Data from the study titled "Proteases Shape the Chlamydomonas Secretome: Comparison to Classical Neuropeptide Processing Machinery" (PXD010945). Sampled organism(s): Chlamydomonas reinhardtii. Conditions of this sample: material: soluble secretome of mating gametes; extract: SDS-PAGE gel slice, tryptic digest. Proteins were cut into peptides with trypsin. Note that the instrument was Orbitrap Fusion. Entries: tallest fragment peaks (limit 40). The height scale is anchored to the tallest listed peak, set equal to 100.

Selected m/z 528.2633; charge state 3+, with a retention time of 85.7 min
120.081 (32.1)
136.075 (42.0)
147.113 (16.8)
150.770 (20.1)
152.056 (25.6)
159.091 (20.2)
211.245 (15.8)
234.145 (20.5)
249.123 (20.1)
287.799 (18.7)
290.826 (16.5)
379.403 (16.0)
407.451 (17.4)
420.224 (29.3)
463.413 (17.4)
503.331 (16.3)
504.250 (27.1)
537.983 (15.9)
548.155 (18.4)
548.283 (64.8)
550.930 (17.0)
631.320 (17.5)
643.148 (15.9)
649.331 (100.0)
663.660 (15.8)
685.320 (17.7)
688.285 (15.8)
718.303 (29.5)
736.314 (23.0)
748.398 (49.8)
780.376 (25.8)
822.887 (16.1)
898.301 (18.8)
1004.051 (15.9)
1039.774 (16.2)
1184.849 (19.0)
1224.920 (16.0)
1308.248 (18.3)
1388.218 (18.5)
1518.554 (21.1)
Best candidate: AGETVDYVVTGAWSK (very high, 99%)
Molecular formula: C71H107N17O24
Matched intensity: 43%
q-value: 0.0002
Observed mass: 1581.768 Da
Residues whose order the peaks leave open: A1-Y7, G11-A12
Interpreted peaks: {"imm(Y)": 136.075, "y1": 147.113, "imm(W)": 159.091, "y2": 234.145, "y3": 420.224, "y5": 548.283, "y6-H2O": 631.320, "y6": 649.331, "b7-H2O": 718.303, "b7": 736.314, "y7": 748.398}